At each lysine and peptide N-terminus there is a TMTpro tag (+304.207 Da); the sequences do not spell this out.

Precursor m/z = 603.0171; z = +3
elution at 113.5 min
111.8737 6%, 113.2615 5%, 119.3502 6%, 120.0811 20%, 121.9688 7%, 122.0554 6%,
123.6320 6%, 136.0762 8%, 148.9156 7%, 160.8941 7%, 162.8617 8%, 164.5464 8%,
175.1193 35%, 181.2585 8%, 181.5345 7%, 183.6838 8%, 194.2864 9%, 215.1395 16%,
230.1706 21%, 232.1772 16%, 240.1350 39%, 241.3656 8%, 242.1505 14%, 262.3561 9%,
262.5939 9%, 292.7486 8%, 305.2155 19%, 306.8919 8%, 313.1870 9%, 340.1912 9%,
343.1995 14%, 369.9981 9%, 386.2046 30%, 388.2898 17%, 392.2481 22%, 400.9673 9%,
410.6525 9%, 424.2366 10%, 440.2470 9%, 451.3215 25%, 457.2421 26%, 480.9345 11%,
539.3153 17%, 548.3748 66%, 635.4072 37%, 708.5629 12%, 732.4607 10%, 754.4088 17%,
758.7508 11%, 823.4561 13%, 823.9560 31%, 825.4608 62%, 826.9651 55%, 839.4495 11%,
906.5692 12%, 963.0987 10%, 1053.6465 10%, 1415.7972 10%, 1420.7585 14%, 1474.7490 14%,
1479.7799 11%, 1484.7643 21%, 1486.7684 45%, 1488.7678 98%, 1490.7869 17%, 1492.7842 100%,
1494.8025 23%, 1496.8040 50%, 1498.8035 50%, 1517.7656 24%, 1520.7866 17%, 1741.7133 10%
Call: SFSQFGKLER
Confidence: 90%
Mass error: +0.5 ppm
Bond coverage: 5 of 9
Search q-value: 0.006
Neutral mass: 1806.029 Da
Identified fragments:
175.12  y1+
906.57  y5+
1053.65  y6+
1415.80  y9+
392.25  b1+
539.32  b2+
754.41  b4+
120.08  imm(F)
305.22  cleaved tag

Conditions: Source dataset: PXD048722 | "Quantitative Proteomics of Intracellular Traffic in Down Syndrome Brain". The sample originates from Mus musculus. Sample details: strain: Ts65Dn x B6C3F1 offspring; material: cerebral cortex synaptic fraction; extract: Triton-insoluble synaptic fraction. Protease for the digest: trypsin. Acquisition instrument: Orbitrap Fusion.